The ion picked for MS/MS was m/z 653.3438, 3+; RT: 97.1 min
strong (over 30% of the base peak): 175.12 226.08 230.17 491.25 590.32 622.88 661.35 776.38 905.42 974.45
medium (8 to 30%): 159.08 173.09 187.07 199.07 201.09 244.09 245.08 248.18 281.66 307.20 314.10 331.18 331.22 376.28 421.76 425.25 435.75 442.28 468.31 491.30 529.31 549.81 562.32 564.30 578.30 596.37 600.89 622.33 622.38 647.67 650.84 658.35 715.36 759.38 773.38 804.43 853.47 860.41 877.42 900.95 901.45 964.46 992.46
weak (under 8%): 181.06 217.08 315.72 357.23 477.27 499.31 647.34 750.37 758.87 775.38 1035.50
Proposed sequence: [TMT6plex]-RVQQEIDSDESPVAR [99%]
Modifications: a TMT 6/10/11-plex tag on the N-terminus; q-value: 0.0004; Precursor neutral mass: 1957.010 Da
Annotation: [(230.17, "whole tag"), (175.12, "y(1)"), (549.81, "b(7)++"), (650.84, "b(9)++"), (435.75, "b(5)++"), (658.35, "y(6)"), (529.31, "y(5)"), (860.41, "y(8)"), (442.28, "y(4)"), (715.36, "b(10)++"), (596.37, "b(3)-NH3"), (773.38, "y(7)"), (425.25, "y(4)-NH3"), (853.47, "b(5)-NH3"), (647.67, "parent-NH3+++"), (307.20, "b(3)++"), (468.31, "b(2)-NH3"), (647.34, "parent-H2O+++"), (758.87, "b(11)++")]

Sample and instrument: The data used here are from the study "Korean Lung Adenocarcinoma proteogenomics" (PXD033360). The origin of the sample is Homo sapiens. Digest: trypsin. Peptides were fragmented with HCD and the spectra were recorded on Q Exactive.